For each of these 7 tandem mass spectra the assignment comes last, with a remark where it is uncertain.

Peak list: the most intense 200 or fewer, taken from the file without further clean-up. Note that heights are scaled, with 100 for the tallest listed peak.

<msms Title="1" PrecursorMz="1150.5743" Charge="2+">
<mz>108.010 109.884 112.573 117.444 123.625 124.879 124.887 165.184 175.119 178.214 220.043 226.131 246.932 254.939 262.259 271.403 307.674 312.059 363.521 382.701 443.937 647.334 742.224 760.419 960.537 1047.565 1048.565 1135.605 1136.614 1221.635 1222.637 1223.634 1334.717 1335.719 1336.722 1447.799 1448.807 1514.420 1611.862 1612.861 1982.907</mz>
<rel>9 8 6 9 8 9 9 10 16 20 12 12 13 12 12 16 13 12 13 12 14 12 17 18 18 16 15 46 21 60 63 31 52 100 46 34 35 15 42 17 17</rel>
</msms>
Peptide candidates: none found

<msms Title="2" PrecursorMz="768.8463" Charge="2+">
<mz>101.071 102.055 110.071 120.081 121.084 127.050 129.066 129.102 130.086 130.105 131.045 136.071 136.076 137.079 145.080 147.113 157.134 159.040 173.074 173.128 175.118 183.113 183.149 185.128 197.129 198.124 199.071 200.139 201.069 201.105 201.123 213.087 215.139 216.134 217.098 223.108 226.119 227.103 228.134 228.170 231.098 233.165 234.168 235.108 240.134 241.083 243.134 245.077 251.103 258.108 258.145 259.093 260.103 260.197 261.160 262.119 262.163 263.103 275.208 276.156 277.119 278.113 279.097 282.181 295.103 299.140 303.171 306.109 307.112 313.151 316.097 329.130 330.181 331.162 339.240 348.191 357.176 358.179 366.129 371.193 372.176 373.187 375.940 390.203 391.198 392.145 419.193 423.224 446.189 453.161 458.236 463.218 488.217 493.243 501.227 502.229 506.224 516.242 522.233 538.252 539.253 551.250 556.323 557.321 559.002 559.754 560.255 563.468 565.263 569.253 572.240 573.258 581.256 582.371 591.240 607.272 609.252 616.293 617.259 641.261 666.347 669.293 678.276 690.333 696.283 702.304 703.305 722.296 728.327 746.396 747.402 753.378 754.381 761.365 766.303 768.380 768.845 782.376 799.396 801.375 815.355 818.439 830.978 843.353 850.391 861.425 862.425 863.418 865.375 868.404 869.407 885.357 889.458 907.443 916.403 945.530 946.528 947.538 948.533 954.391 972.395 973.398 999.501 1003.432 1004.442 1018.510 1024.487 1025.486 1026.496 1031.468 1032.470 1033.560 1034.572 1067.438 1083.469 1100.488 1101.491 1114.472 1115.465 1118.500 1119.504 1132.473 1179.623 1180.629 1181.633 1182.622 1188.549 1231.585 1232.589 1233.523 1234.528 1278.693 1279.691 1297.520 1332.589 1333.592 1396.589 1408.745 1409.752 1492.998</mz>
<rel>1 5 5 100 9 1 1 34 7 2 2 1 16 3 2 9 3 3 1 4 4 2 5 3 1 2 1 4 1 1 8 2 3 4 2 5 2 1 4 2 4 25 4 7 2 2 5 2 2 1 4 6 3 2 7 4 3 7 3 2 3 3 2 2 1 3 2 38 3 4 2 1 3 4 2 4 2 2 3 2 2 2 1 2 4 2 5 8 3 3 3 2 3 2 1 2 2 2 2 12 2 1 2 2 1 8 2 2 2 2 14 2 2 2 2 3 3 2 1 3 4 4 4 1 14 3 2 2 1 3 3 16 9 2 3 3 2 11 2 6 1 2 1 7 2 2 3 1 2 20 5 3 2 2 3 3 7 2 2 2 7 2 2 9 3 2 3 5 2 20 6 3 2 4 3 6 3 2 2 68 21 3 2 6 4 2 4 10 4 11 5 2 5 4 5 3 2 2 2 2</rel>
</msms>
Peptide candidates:
* (+42.01)-DFISYDSKDFEK selected as M+1, 99%
Identified fragments:
immonium F 120.081
y9+ 1118.500
y1-H2O+ 129.102
internal-FI-CO 233.165
y9+ iso1 1119.504
y8+ 1031.468
y7+ 868.404
y6+ 753.378
immonium Y 136.076
y4+ 538.252
y10+ 1231.585
y6+ iso1 754.381
y1+ 147.113
immonium F iso1 121.084
internal-IS 201.123
y3+ 423.224
y9++ 559.754
internal-DF-CO 235.108
internal-DF 263.103
internal-FI 261.160
y1-NH3+ 130.086
y8+ iso1 1032.470
y9-H2O+ 1100.488
internal-SY-CO 223.108
y7+ iso1 869.407
immonium E 102.055
internal-DSK 331.162
y10+ iso1 1232.589
internal-IS-CO 173.128
y5+ 666.347
internal-DSK-H2O 313.151
internal-SK 216.134
internal-KDF 391.198
y2-H2O+ 258.145
internal-FI-CO iso1 234.168
internal-FIS 348.191
internal-FIS-H2O 330.181
a2+ 277.119
internal-SYDS 453.161
internal-DSKD 446.189
y9-H2O+ iso1 1101.491
internal-SYD 366.129
internal-FI iso1 262.163
immonium Y iso1 137.079
y2+ 276.156
internal-SK-H2O 198.124
y9++ iso1 560.255
internal-IS-H2O 183.113
y7-H2O+ 850.391
internal-DFE 392.145
internal-YD 279.097
y8++ 516.242
internal-SY 251.103
y1-H2O+ iso1 130.105
a3+ 390.203
y10++ 616.293
y4+ iso1 539.253

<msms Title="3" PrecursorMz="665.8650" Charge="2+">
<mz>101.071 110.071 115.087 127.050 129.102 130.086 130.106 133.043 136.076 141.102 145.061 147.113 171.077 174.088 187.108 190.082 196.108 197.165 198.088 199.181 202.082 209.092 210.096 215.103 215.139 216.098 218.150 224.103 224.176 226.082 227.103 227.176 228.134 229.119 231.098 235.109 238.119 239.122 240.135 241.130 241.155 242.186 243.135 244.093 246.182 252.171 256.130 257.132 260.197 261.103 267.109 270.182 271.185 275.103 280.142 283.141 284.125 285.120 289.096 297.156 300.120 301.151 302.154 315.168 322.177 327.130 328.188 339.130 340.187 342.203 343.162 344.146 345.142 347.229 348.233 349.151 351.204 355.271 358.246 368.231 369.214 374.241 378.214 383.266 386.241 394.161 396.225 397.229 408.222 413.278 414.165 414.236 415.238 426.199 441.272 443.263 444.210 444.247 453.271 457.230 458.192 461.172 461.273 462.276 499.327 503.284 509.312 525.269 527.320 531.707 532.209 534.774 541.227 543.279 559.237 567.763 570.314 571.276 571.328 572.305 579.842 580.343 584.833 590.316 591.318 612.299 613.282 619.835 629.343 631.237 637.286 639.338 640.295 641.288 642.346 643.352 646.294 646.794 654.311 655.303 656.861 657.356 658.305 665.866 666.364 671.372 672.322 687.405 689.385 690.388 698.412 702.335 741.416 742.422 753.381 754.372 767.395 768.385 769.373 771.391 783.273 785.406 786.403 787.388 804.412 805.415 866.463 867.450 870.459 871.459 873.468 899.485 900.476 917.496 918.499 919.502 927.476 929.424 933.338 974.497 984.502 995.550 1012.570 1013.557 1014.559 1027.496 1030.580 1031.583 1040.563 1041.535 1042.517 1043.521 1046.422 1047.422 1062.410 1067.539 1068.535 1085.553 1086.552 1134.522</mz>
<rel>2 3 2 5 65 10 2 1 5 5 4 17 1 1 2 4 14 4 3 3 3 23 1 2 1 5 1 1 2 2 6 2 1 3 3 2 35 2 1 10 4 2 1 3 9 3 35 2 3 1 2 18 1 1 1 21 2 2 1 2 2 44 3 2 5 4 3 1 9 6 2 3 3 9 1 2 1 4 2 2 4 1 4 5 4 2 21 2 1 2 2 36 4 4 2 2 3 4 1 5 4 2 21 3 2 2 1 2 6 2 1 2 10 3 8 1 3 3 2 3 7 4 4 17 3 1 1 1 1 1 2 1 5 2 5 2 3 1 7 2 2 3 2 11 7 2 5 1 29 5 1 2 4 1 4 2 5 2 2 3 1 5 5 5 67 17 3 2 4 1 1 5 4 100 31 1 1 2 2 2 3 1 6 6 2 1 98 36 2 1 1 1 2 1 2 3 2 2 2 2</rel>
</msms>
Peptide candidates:
* NSVILN(+0.98)NSILN(+0.98)K, 85%
* NSVILN(+0.98)N(+0.98)SILNK, 10%
Identified fragments (top candidate):
y8+ 917.496
y9+ 1030.580
y7+ 804.412
y1-H2O+ 129.102
b3+ 301.151
b4+ 414.236
y9+ iso1 1031.583
y8+ iso1 918.499
y6+ 689.385
b3-H2O+ 283.141
b4-H2O+ 396.225
y7+ iso1 805.415
y1+ 147.113
precursor++ 665.866
y1-NH3+ 130.086
precursor++ iso1 666.364
b5+ 527.320
y9-NH3+ 1013.557
y9-H2O+ 1012.570
internal-ILN(+0.98) 342.203
b6+ 642.346
y7-H2O+ 786.403
y8-H2O+ 899.485
y6+ iso1 690.388
y7-NH3+ 787.388
y8-NH3+ 900.476
a4+ 386.241
b4+ iso1 415.238
internal-LN(+0.98) 229.119
b3+ iso1 302.154
precursor-NH3++ 657.356
b2+ 202.082
internal-IL-CO 199.181
internal-NSI-H2O 297.156
internal-VILN(+0.98) 441.272
internal-IL 227.176
y1-H2O+ iso1 130.106
precursor-H2O++ 656.861
internal-LN(+0.98)N 343.162
internal-NSI 315.168
b4-H2O+ iso1 397.229
internal-SV 187.108
b6+ iso1 643.352
a5+ 499.327
y9-NH3+ iso1 1014.559
b3-NH3+ 284.125
internal-SVIL 413.278
y6-H2O+ 671.372
a2+ 174.088
y8+ iso2 919.502
b5-H2O+ 509.312

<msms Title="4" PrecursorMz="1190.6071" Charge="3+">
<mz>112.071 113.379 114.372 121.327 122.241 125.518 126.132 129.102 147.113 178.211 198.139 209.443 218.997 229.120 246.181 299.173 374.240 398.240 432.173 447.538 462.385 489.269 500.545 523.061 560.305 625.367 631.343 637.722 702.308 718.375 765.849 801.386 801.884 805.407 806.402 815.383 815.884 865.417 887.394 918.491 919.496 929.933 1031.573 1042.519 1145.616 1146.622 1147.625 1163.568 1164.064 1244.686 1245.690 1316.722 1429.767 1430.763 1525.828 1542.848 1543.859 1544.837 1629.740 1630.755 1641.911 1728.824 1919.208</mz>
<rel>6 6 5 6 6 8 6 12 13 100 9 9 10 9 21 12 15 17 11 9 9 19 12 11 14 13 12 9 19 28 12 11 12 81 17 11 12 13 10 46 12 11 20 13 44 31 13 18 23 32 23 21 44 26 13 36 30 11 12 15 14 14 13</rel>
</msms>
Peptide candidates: no peptide assigned

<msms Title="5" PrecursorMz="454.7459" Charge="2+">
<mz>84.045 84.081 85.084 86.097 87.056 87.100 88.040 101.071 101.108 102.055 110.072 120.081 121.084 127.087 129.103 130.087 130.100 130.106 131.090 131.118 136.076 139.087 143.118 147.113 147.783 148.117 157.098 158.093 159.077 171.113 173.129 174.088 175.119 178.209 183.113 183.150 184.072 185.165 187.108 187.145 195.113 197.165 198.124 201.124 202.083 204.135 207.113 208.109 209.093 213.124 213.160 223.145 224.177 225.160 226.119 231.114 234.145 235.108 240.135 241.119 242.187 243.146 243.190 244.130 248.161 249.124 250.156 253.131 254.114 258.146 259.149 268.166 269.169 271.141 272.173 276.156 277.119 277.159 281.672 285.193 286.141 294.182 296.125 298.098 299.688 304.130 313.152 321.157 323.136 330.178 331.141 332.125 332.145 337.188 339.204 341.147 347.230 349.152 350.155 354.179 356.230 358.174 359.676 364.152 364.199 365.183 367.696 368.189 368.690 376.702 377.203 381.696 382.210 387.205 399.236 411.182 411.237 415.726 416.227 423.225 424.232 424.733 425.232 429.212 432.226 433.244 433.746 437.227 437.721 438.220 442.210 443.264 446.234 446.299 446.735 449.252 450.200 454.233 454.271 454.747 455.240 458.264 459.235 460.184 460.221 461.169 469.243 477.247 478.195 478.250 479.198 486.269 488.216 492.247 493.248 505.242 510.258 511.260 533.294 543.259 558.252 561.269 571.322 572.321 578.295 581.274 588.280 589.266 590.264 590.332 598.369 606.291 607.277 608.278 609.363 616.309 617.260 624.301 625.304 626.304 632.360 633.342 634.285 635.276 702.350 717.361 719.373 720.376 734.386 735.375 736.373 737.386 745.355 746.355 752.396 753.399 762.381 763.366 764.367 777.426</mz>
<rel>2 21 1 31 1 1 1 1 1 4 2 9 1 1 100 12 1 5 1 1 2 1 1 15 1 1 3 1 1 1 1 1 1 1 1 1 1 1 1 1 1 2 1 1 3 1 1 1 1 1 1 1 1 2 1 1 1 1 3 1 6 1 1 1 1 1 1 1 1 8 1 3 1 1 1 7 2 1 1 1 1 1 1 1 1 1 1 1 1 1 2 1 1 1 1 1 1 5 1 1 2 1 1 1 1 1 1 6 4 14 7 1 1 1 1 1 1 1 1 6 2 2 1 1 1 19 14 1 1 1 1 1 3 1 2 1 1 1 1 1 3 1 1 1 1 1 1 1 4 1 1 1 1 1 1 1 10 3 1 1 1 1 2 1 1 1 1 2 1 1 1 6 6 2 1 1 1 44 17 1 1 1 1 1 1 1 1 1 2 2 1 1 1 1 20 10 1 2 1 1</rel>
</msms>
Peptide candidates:
* (+42.01)-LNKSFEK selected as M+1, 75%
* (+42.01)-LKNSFEK selected as M+1, 15%
Identified fragments (top candidate):
y1-H2O+ 129.103
immonium L/I 86.097
immonium K-NH3 84.081
y6+ 752.396
y1+ 147.113
y6++ 376.702
y1-NH3+ 130.087
y6+ iso1 753.399
y4+ 510.258
immonium F 120.081
y2-H2O+ 258.146
y2+ 276.156
y6++ iso1 377.203
y6-NH3++ 368.189
y3+ 423.225
y1-H2O+ iso1 130.106
immonium E 102.055
y6-NH3++ iso1 368.690
y4+ iso1 511.260
y6-NH3+ 735.375
y3+ iso1 424.232
y6-H2O+ 734.386
immonium E-H2O 84.045
internal-NKSF 477.247
immonium K 101.108
immonium L/I iso1 87.100
y3+ iso2 425.232
internal-SFE 364.152
y4-H2O+ 492.247
y6-NH3+ iso1 736.373
immonium K-NH3 iso1 85.084
y2+ iso1 277.159
y2-H2O+ iso1 259.149
immonium N 87.056
y1+ iso1 148.117
internal-NKS 330.178
immonium F iso1 121.084
y1-NH3+ iso1 131.090
y6-NH3+ iso2 737.386
y6-H2O++ 367.696
internal-NKSF iso1 478.250
y4-H2O+ iso1 493.248

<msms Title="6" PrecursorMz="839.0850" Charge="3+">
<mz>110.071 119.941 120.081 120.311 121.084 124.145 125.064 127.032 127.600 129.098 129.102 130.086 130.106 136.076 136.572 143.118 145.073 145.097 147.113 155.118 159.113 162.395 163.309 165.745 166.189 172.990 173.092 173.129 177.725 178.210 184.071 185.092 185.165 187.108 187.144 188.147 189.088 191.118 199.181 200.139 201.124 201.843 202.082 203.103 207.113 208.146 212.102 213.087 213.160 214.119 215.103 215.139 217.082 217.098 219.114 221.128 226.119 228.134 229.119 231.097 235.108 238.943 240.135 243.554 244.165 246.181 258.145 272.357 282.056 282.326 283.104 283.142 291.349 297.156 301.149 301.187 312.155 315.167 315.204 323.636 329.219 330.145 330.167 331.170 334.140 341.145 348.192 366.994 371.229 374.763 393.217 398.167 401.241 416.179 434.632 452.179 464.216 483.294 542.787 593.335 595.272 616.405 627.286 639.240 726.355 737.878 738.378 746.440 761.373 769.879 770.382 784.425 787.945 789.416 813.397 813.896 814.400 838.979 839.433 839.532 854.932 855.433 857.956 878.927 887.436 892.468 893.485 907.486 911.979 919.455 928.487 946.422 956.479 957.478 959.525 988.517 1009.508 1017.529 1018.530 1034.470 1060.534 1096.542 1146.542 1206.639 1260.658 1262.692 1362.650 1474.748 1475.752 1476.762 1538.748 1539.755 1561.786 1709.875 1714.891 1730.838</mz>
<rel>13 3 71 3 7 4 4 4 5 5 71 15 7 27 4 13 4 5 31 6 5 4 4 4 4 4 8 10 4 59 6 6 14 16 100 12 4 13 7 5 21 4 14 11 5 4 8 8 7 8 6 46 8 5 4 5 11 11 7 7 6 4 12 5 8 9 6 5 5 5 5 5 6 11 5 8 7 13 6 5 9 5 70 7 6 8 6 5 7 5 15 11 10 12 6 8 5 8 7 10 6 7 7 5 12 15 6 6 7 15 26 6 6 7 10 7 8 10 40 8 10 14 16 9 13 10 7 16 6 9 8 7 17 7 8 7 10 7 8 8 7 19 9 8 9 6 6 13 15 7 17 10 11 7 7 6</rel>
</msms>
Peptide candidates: no peptide assigned

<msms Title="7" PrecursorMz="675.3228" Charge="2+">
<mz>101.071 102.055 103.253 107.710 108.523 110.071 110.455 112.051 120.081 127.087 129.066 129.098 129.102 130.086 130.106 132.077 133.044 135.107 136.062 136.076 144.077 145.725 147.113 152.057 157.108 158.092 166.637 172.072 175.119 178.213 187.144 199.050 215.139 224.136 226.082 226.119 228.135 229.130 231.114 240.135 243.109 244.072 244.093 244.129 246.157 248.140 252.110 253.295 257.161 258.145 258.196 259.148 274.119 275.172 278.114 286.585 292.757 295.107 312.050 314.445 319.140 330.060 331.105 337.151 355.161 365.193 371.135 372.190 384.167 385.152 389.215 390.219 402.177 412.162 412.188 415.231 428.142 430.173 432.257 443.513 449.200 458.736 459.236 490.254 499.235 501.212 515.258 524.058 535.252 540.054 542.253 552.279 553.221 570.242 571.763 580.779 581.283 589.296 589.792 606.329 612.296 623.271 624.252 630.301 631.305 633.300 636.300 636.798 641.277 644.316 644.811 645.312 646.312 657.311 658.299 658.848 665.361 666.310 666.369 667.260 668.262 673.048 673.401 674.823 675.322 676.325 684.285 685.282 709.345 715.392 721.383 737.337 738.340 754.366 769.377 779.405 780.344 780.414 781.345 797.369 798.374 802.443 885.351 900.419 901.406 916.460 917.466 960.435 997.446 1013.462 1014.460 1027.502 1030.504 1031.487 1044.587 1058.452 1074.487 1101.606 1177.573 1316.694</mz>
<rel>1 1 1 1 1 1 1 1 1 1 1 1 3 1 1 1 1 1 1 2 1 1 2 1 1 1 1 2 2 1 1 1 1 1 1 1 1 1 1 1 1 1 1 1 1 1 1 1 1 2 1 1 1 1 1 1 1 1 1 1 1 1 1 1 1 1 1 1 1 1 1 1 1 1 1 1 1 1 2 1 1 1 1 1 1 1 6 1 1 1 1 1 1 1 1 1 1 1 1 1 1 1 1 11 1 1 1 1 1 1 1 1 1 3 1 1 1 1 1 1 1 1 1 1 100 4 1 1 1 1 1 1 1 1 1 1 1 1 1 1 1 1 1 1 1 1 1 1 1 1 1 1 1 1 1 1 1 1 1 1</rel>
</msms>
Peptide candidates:
* (+42.01)-Q(+0.98)FNHNIYNQK selected as M+1, 75%
* (+42.01)-QFN(+0.98)HNIYNQK selected as M+1, 15%
Identified fragments (top candidate):
precursor++ iso1 675.322
y1-H2O+ 129.102
y2-NH3+ 258.145
immonium Y 136.076
y1+ 147.113
y3+ 389.215
b6+ 797.369
b5+ 684.285
immonium H 110.071
b5-NH3+ 667.260
b6-NH3+ 780.344
y6+ 779.405
y4+ 552.279
y1-NH3+ 130.086
immonium Q 101.071
y7+ 916.460
y8+ 1030.504
y2+ 275.172
precursor-NH3++ 666.310
precursor++ 674.823
b7+ 960.435
b6+ iso1 798.374
y8-NH3+ iso1 1014.460
y2-H2O+ 257.161
b2+ 319.140
b4+ 570.242
y7+ iso1 917.466
y3-NH3+ 372.190
y6+ iso1 780.414
y9-NH3++ 580.779
b6-NH3+ iso1 781.345
y3+ iso1 390.219
b5-NH3+ iso1 668.262
y7++ iso1 459.236
y4-NH3+ 535.252
internal-HNI 365.193
y8-NH3+ 1013.462
y9-NH3++ iso1 581.283
y9++ iso1 589.792
y9+ 1177.573
y5+ iso1 666.369
y9++ 589.296
b8+ 1074.487
b4-NH3+ 553.221
y5+ 665.361
immonium F 120.081
b5+ iso1 685.282
y7++ 458.736
y2-NH3+ iso1 259.148
y1-H2O+ iso1 130.106

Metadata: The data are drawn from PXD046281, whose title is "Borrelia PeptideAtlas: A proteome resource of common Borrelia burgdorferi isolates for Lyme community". Biological source: Borreliella burgdorferi.